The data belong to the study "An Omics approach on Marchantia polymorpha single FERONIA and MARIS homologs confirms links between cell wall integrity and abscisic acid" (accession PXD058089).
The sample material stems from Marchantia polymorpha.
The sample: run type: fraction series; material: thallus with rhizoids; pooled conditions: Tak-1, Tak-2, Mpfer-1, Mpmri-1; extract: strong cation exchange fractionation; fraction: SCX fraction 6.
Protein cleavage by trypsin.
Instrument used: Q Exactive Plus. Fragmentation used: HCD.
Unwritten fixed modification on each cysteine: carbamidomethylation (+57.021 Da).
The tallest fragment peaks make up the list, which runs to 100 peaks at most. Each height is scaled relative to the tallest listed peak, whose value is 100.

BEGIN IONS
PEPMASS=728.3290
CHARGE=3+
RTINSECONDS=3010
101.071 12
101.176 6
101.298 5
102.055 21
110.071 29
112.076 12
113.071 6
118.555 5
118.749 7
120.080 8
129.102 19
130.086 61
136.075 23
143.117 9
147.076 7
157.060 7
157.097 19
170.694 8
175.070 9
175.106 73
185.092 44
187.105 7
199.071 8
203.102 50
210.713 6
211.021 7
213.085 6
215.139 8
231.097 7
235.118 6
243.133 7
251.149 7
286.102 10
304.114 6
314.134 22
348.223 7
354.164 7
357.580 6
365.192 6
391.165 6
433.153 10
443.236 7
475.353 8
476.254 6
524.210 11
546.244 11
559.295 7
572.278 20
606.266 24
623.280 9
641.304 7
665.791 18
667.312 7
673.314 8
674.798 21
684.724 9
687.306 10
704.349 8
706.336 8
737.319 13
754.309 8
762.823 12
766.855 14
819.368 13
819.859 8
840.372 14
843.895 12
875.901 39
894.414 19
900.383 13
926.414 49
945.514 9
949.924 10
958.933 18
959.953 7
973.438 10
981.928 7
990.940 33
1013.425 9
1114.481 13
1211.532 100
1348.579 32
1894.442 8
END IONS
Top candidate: TTETAM(+15.99)AIHPTYYDENGPR - very strong
Backbone bonds with an ion: 13 of 18
Fragment annotation: 1211.53 (y10), 175.11 (a2), 203.10 (b2), 926.41 (y16++), 185.09 (b2-H2O), 875.90 (y15++), 990.94 (y17++), 1348.58 (y11), 110.07 (Imm-H), 606.27 (y10++), 136.08 (Imm-Y), 314.13 (b3-H2O), 102.06 (Imm-E), 674.80 (y11++), 572.28 (y5), 894.41 (y16-CH4SO++), 665.79 (y11-H2O++), 766.86 (y13++), 840.37 (y14++), 1114.48 (y9), 843.90 (y15-CH4SO++), 687.31 (y6), 1013.43 (y8), 981.93 (y17-H2O++), 231.10 (internal TE), 667.31 (b12++), 251.15 (internal IH), 443.24 (y4), 213.09 (internal TE-H2O), 235.12 (internal HP), 391.17 (internal TAM(+15.99)A)